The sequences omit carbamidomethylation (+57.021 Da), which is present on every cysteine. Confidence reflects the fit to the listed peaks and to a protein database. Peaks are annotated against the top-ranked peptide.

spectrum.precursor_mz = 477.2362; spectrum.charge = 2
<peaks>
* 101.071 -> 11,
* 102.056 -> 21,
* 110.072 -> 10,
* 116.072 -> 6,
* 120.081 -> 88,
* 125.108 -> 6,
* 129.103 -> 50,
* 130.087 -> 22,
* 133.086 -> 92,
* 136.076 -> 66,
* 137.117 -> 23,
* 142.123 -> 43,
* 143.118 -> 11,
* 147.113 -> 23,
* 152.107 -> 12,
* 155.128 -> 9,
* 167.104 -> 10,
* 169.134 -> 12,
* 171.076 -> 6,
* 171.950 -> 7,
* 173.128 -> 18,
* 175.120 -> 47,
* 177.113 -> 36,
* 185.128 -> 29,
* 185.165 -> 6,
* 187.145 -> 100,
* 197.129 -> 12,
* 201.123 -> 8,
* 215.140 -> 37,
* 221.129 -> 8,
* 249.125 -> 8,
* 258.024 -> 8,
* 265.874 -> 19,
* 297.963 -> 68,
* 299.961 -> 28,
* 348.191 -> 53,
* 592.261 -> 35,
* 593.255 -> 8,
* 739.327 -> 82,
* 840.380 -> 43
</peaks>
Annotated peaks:
* 185.128 = y1
* 348.191 = y2
* 592.261 = y4
* 739.327 = y5
* 840.380 = y6
* 215.140 = b2
* 197.129 = b2-18
* 187.145 = a2
* 221.129 = internal TF-28
* 249.125 = internal TF
* 102.056 = immonium E
* 120.081 = immonium F
* 136.076 = immonium Y
Best match: LTFDEYR[+10.0083]
Chance of being right: 99%
Alternatives: none
Mods: a heavy SILAC label on R7
Monoisotopic mass: 952.4530 Da
Error: +5.1 ppm
Bonds covered: 5 of 6
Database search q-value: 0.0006

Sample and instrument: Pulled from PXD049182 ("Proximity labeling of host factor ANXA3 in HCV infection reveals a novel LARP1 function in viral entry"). Conditions of this sample: organism: Homo sapiens; hepatitis C virus; strain: Huh7.5; material: cell lysate streptavidin pull-down; extract: biotinylated proteins, streptavidin enrichment, in-gel trypsin digest. Proteolysis: trypsin. Tandem mass spectra were obtained on Q Exactive by means of HCD fragmentation.